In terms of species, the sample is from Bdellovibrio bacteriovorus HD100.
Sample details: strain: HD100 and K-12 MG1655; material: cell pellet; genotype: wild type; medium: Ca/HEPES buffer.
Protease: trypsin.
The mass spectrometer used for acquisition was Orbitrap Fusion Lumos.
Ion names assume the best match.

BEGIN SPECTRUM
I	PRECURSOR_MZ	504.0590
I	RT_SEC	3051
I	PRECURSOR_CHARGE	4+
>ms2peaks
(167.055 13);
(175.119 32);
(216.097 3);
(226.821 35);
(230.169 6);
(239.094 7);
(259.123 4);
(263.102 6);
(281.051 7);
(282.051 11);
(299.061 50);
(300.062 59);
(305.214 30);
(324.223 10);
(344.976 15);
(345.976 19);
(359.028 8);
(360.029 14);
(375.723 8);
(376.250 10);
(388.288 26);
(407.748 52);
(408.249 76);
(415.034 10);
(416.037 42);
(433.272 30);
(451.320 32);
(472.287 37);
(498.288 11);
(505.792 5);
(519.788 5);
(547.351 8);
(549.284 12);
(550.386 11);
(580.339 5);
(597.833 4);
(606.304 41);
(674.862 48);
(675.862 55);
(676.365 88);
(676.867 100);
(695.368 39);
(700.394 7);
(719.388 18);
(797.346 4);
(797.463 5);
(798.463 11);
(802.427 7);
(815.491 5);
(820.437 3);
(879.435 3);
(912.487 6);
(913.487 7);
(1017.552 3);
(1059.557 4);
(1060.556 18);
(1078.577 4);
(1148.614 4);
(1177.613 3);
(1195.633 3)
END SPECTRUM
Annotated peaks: 451.32 [y1] | 550.39 [y2] | 324.22 [y3++] | 549.28 [b2] | 606.30 [b3] | 719.39 [b4] | 820.44 [b5] | 802.43 [b5-H2O] | 305.21 [intact tag]
Putative IDs: {"[+304.2071]-EDGLTNK[+304.2071]PVK[+304.2071]": 0.90}
PTMs: a TMTpro tag on the N-terminus, a TMTpro tag on K7 and a TMTpro tag on K10 | Theoretical neutral mass: 2012.2088 Da | Intensity explained: 14% | Bonds covered: 7 of 9 | Measured neutral mass: 2012.207 Da | Order not shown by the fragments: E1-D2, N6-K7